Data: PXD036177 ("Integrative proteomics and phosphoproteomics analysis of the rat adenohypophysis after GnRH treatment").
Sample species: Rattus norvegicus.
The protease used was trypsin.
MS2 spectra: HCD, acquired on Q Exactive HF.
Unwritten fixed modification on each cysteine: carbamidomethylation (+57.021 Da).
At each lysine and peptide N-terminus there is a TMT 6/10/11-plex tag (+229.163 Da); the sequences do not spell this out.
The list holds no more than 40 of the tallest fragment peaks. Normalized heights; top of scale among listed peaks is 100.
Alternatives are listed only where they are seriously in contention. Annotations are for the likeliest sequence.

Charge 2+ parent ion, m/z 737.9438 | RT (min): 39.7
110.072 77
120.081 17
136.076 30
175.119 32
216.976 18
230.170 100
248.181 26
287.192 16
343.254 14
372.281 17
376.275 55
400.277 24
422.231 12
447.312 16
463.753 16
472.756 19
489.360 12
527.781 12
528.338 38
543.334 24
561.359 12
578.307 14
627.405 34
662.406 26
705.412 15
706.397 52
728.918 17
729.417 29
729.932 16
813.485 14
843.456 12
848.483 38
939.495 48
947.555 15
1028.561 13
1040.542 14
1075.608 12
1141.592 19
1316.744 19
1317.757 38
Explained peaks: 230.170 whole tag; 287.192 b1; 372.281 a2; 376.275 y1; 400.277 b2; 447.312 y2; 528.338 b3; 561.359 y3; 627.405 b4; 662.406 y4; 729.417 precursor-NH3 2+; 813.485 b5; 848.483 y5; 947.555 y6; 1028.561 b7; 1075.608 y7
What it could be:
#1 GIQVWTNAK | 0.99
Elemental formula: C62[13C]8H113N15[15N]2O17 | Precursor error: +1.4 ppm | Cleavages seen: 8 of 8 | Source protein: Sorting nexin 4 (Snx4, E9PU13) | Protein positions: 436-444